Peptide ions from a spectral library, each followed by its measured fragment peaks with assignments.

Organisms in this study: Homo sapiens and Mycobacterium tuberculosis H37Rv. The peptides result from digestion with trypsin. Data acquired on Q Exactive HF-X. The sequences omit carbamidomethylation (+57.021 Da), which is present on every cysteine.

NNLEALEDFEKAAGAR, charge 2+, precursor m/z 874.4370
110.072 13
120.081 50 Imm-F
129.102 25
130.086 8
133.043 9
136.076 14
147.113 12
175.119 15 y1
184.072 13
201.098 6 a2
205.098 7
212.067 20 b2-NH3
216.098 11
229.093 100 b2
243.134 8 int LE
244.166 8
303.177 10 y3
314.171 7 int LEA
325.151 20 b3-NH3
342.177 48 b3
374.215 12 y4
445.252 17 y5
454.194 12 b4-NH3
471.220 17 b4
525.230 11 b5-NH3
542.257 12 b5
573.347 18 y6
639.328 11 y12++
702.390 9 y7
760.392 10 y14++
849.466 28 y8
865.921 9 p-NH3++
964.485 34 y9
1075.518 7 y10-H2O
1093.528 54 y10
1206.612 41 y11
1277.649 53 y12
1388.685 7 y13-H2O
1406.692 36 y13
1519.776 8 y14
Probability: 0.99

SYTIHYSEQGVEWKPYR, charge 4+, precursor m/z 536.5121
102.055 9 Imm-E
110.071 27 Imm-H
120.081 35
129.102 67
136.075 49 Imm-Y
159.091 17 Imm-W
166.053 15
175.118 18 y1
178.086 12
187.144 14
219.148 35
223.107 100 a2
226.118 19
233.164 10
247.143 46
251.102 10 b2
261.159 8
283.686 8
301.128 9 int HY
323.207 15
325.186 9
352.196 10 int TIH
360.227 16
435.233 49 y3
490.260 15
560.268 17 y13+++
563.328 15 y4
566.364 70
589.327 13
590.331 16
689.838 10 y11++
713.432 25
749.408 18 y5
771.370 10 y12++
809.449 22
814.446 9
826.517 27
878.449 20 y6
1034.540 9 y8
1054.573 8
Probability: 0.99

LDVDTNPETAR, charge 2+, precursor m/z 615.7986
102.055 19 Imm-E
110.071 28
120.081 9
129.102 61
130.086 25
136.075 37
142.122 12
147.112 25
175.119 22 y1
183.112 16
187.107 15 int DV-CO
187.144 15
201.123 33 a2
215.102 18 int DV
215.139 6
216.097 8 int TN
217.081 8 int DT
225.097 17
229.118 58 b2
241.190 10
244.165 10
247.107 28
258.144 14
265.117 8
269.185 8
276.155 7
287.152 7 y5++
347.204 11 y3
443.212 6 b4
485.260 10
556.273 7 y5-NH3
573.297 100 y5
687.341 36 y6
787.909 7
788.388 59 y7
885.404 9 y8-H2O
886.394 6 y8-NH3
903.414 79 y8
1002.482 42 y9
1117.509 27 y10
Probability: 0.99

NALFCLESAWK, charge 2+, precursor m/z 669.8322
102.055 13 Imm-E
104.053 11
110.071 21
113.071 10
120.081 100 Imm-F
129.102 46 y1-H2O
130.086 20 y1-NH3
136.075 31
141.065 20
147.112 28 y1
156.076 9
158.092 62 a2
159.091 22 Imm-W
159.112 8
165.102 8
171.112 7
175.119 16
186.087 58 b2
200.139 8
201.123 8
233.164 26 int LF-CO
240.134 21
244.165 15
261.159 8 int LF
281.160 10 b3-H2O
282.144 14 b3-NH3
299.171 49 b3
308.105 11 int FC
333.192 22 y2
403.163 9 int CLE
404.228 9 y3
421.190 9 int LFC
491.260 25 y4
620.303 16 y5
733.387 19 y6
810.383 8
893.417 35 y7
1040.485 42 y8
1137.482 7
1153.574 12 y9
Probability: 0.99